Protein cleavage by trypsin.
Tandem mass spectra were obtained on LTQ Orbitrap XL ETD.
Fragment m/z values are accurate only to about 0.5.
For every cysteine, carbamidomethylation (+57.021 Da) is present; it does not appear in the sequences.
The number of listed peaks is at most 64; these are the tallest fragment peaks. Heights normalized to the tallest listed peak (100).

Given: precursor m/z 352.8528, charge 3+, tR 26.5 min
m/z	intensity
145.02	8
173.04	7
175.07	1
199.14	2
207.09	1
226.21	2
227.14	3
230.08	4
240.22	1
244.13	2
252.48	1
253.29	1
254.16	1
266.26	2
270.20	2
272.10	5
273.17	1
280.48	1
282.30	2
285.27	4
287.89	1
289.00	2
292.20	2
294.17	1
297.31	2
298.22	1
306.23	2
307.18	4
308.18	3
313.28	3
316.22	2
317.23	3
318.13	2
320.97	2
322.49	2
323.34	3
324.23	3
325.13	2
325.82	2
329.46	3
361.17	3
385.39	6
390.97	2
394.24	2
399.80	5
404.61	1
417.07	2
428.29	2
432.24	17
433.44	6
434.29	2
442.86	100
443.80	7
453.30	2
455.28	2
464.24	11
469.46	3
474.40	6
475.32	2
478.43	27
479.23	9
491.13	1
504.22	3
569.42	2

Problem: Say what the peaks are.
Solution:
m/z 432.24: y4
m/z 442.86: y8++
m/z 478.43: y9++
m/z 173.04: b2

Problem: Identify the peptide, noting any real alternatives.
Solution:
1) TADSLHGSLR (prob. 0.99)

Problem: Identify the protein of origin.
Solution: Probable eukaryotic initiation factor 4A (TCDM_08197, V5AST3), residues 327 to 336.

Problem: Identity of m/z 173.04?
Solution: The m/z 173.04 peak is b2, meaning the first 2 residues (TA), charge 1+.